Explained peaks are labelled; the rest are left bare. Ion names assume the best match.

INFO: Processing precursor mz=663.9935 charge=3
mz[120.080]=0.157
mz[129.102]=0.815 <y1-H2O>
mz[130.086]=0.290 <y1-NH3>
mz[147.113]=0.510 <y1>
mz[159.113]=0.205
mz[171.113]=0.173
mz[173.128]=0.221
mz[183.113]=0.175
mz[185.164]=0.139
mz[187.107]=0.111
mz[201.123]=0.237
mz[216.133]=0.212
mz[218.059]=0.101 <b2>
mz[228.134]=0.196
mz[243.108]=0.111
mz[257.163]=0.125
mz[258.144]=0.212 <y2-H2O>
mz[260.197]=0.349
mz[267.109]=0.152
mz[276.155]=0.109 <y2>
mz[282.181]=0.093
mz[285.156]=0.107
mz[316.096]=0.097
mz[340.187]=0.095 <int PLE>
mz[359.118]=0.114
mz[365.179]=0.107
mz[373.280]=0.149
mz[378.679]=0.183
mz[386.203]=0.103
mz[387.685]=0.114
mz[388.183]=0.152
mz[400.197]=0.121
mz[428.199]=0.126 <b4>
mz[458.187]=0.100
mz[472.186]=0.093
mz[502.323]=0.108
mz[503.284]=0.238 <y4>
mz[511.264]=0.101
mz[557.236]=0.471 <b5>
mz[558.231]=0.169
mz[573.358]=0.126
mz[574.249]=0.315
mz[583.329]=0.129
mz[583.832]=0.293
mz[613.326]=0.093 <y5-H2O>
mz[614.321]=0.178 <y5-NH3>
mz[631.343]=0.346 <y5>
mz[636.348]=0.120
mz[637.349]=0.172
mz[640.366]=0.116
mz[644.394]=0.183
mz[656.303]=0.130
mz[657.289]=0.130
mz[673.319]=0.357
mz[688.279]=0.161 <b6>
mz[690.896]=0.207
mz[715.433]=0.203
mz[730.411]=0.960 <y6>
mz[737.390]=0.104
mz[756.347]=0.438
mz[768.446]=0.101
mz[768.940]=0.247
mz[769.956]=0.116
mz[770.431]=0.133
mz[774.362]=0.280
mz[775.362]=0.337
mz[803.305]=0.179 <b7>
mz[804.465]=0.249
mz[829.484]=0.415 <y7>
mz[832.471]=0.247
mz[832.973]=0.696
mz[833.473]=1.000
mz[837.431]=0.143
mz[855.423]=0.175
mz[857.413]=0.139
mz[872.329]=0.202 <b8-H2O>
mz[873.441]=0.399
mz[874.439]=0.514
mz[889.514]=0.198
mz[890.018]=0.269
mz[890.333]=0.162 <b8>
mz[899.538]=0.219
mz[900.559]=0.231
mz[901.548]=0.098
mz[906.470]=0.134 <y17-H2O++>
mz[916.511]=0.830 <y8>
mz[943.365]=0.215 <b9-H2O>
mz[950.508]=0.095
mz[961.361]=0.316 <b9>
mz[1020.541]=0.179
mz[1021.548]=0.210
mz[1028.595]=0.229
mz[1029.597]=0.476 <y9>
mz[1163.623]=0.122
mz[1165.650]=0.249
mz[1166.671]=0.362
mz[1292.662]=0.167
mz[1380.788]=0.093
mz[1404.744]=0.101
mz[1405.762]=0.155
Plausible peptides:
1) C(+57.02)GPLEMDSALSVVQNLEK 99%
Mods: carbamidomethylation on C1; Molecular formula: C83H140N22O30S2; Theoretical neutral mass: 1988.9547 Da; Explained intensity: 33%; Bonds covered: 14 of 17; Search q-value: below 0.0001; Source protein: Talin-1 (TLN1, Q9Y490); Precursor neutral mass: 1988.959 Da

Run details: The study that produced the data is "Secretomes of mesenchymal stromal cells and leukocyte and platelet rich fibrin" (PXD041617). The sample derives from Homo sapiens. Conditioned media (48 h supplement-free culture or L-PRF), 3 kDa ultrafiltration, BCA assay, 10 µg protein trypsin digested; 0.5 µg peptides on Ultimate 3000 nano-LC with Orbitrap Exploris 480, label-free quantitation. Conditions of this sample: material: L-PRF conditioned medium; extract: conditioned medium, 3 kDa ultrafiltration. The peptides result from digestion with trypsin. Fragment ions were generated by HCD.